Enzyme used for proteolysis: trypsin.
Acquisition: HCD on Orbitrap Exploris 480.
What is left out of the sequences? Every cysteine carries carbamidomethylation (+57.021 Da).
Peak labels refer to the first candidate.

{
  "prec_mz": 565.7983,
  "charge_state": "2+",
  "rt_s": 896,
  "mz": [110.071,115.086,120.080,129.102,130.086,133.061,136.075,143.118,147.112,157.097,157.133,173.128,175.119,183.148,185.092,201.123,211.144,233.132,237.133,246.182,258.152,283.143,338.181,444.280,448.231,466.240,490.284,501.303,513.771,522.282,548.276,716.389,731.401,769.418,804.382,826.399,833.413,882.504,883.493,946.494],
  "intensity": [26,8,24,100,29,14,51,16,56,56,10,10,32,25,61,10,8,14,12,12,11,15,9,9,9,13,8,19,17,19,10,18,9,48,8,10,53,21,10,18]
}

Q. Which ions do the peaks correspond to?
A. 147.112 [y1+] | 246.182 [y2+] | 444.280 [y4+] | 501.303 [y5+] | 833.413 [y8+] | 946.494 [y9+] | 522.282 [y10++] | 185.092 [b2+] | 129.102 [y1-H2O+] | 130.086 [y1-NH3+] | 769.418 [y8-CH4SO+] | 882.504 [y9-CH4SO+] | 490.284 [y10-CH4SO++] | 513.771 [y10-NH3++] | 157.097 [a2+]

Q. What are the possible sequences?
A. SPIGM(ox)QGPTVK
Estimated confidence: 0.99
Alternative assignments: none in contention

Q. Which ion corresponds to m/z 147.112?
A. Assignment for m/z 147.112: y1+, i.e. the last residue (K), charge 1+.

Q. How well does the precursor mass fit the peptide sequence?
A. Against the calculated m/z of 565.7973, the error is +1.7 ppm.